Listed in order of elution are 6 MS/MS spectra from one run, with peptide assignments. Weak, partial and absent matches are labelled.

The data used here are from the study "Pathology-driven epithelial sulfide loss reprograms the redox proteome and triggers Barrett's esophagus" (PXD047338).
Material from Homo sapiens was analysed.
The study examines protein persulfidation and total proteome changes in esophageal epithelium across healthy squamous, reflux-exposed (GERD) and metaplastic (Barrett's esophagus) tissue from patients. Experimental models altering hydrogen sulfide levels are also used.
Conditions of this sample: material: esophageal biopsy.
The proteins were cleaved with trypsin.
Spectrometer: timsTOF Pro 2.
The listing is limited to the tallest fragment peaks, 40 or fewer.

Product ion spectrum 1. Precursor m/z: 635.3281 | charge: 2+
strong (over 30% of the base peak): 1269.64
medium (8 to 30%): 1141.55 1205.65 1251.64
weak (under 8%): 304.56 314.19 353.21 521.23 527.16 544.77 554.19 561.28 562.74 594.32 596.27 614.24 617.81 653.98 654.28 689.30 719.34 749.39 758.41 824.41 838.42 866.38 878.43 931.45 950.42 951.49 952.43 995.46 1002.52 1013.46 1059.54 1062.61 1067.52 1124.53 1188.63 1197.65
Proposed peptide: KKFM(ox)GTELN(deam)GK - 40% or another sequence or form - 60%
Identified fragments: {"y5": 561.28, "y7": 719.34, "b7": 838.42, "y8": 866.38, "b8": 951.49, "y9-H2O": 995.46, "b9-CH4SO": 1002.52, "y9": 1013.46, "b10-CH4SO": 1059.54, "y10-NH3": 1124.53, "y10": 1141.55, "p": 1269.64}

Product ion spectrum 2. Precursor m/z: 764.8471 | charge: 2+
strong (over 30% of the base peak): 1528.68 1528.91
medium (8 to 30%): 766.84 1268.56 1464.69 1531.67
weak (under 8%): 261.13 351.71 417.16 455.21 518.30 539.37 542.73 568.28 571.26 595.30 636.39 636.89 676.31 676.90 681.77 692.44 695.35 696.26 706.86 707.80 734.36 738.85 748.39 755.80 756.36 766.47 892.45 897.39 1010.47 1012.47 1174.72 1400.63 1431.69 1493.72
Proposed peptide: LM(ox)EEIM(diox)SEKENK - 40% or another sequence or form - 60%
Identified fragments: {"b4-CH4SO": 455.21, "y6": 734.36, "y7": 897.39, "y8": 1010.47, "y10": 1268.56}

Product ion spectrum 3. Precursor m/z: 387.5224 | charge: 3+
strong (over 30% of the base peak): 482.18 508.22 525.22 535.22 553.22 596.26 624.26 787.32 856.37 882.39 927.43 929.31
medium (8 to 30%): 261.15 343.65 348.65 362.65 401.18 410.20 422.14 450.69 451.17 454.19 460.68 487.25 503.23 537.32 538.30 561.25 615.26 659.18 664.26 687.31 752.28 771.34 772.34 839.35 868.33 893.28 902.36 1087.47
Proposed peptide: no confident match

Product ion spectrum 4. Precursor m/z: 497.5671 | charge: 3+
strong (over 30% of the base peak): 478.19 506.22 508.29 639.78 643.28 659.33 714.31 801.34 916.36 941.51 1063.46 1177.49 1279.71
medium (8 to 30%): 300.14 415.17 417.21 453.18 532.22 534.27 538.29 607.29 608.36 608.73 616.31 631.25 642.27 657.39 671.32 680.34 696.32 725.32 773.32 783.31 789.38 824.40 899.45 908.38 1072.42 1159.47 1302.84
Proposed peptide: VITNFN(deam)SAHDTDR - 98%
Identified fragments: {"internal-TNFN(deam)": 478.19, "y4": 506.22, "y9++": 532.22, "y11-NH3++": 631.25, "y11++": 639.78, "y5": 643.28, "y12++": 696.32, "y6": 714.31, "y7": 801.34, "y8": 916.36, "y9": 1063.46, "y10-H2O": 1159.47, "y10": 1177.49}

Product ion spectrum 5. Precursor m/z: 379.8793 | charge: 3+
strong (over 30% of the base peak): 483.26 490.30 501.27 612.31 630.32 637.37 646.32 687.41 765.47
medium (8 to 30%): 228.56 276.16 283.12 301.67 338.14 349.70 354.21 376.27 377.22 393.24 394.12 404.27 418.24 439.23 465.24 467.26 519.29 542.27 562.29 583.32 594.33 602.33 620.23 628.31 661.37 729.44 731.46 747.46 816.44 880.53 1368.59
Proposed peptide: EN(deam)KKFPVFK - 95%
Identified fragments: {"y3": 393.24, "b4-H2O": 483.26, "y4": 490.30, "b4": 501.27, "b5-H2O": 630.32, "y5": 637.37, "y6": 765.47}

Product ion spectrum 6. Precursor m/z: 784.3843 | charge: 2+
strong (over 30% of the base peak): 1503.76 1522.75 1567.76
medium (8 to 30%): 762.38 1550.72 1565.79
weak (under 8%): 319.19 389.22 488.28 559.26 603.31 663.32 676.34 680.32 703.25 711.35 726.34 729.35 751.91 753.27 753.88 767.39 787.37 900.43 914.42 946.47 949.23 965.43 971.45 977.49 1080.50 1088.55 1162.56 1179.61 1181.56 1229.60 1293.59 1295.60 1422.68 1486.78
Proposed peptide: M(diox)QAFRIWDVNQK - 35% or MQAFRIW(diox)DVNQK - 5% or another sequence or form - 60%
Identified fragments, taking the likeliest candidate: {"y3": 389.22, "y4": 488.28, "y5": 603.31, "b11++": 711.35, "b8": 1080.50, "b9-NH3": 1162.56, "b10": 1293.59}